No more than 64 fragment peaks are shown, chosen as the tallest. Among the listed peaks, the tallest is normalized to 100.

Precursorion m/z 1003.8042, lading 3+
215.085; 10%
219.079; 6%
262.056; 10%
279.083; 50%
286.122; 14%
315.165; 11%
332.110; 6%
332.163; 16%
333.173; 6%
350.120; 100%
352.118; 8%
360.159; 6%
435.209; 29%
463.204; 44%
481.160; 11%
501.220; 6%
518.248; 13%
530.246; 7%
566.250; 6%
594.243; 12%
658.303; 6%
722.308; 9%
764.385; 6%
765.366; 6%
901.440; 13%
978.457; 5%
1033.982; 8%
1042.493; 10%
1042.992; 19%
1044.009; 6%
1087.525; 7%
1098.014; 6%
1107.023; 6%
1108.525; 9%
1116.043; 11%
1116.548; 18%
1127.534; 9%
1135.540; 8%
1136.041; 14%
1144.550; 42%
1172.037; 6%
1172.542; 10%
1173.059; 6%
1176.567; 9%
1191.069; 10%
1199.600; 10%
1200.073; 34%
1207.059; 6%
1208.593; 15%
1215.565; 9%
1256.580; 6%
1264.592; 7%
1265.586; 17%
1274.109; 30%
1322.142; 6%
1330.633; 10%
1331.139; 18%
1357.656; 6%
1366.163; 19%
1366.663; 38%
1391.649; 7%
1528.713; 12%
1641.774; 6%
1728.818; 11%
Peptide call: MM(+15.99)ALMQGGSTGSLSLHNTFQHSSSGLQSV (0.70) / M(+15.99)MALMQGGSTGSLSLHNTFQHSSSGLQSV (0.30)
From protein: Chromodomain-helicase-DNA-binding protein 8 (CHD8, Q9HCK8)
Position in protein: 2429-2457
Organism: Homo sapiens
Annotation, assuming the first: 333.173 -> y3 | 764.385 -> y8 | 901.440 -> y9 | 1176.567 -> y11 | 1391.649 -> y13 | 1528.713 -> y14 | 1641.774 -> y15 | 1728.818 -> y16 | 1044.009 -> y20++ | 1087.525 -> y21++ | 1116.043 -> y22++ | 1144.550 -> y23++ | 1208.593 -> y24++ | 1274.109 -> y25++ | 1330.633 -> y26++ | 1366.163 -> y27++ | 279.083 -> b2 | 350.120 -> b3 | 463.204 -> b4 | 594.243 -> b5 | 722.308 -> b6 | 315.165 -> y3-H2O | 1107.023 -> y22-H2O++ | 1135.540 -> y23-H2O++ | 1136.041 -> y23-NH3++ | 1200.073 -> y24-NH3++ | 1265.586 -> y25-NH3++ | 1322.142 -> y26-NH3++ | 1357.656 -> y27-NH3++ | 215.085 -> b2-CH4SO | 286.122 -> b3-CH4SO | 332.110 -> b3-H2O | 530.246 -> b5-CH4SO | 658.303 -> b6-CH4SO | 435.209 -> a4 | 566.250 -> a5 | 219.079 -> internal M(+15.99)A | 332.163 -> internal M(+15.99)AL | 1116.548 -> y22++ isotope | 1331.139 -> y26++ isotope | 1366.663 -> y27++ isotope

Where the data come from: Taxonomy: Homo sapiens. Fragmentation by HCD.